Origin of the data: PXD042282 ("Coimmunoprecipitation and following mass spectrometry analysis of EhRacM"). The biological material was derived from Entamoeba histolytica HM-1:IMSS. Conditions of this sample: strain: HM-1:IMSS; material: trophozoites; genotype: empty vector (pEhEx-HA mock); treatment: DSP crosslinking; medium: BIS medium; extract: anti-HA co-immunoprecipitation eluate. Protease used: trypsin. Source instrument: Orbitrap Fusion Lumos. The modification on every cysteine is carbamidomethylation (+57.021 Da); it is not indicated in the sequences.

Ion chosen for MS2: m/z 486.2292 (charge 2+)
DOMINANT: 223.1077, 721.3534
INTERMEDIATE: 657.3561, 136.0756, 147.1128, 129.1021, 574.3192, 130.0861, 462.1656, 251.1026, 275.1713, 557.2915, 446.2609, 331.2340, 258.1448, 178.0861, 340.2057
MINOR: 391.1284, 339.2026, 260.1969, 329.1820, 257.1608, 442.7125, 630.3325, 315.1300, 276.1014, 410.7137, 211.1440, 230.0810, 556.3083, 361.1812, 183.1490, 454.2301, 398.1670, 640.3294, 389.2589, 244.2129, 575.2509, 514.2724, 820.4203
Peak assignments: 129.1021 [y1-H2O], 130.0861 [y1-NH3], 136.0756 [imm Y], 147.1128 [y1], 223.1077 [a2], 251.1026 [b2], 260.1969 [y2], 276.1014 [internal M[Oxidation]Q], 315.1300 [internal QDA], 329.1820 [y6-CH4SO 2+], 331.2340 [y3], 361.1812 [y6 2+], 391.1284 [internal M[Oxidation]QD], 410.7137 [y7-CH4SO 2+], 442.7125 [y7 2+], 446.2609 [y4], 454.2301 [p-CH4SO 2+], 462.1656 [internal M[Oxidation]QDA], 556.3083 [y5-H2O], 557.2915 [y5-NH3], 574.3192 [y5], 657.3561 [y6-CH4SO], 721.3534 [y6], 820.4203 [y7-CH4SO]
Likeliest peptide: SYM[Oxidation]QDALK
Estimated probability: 99%
Other possibilities: none found
Modified residues: oxidation on M3; Chemical formula: C41H66N10O15S; Protein: Glycosyltransferase, putative (EHI_085980, C4M353); Precursor neutral mass: 970.444 Da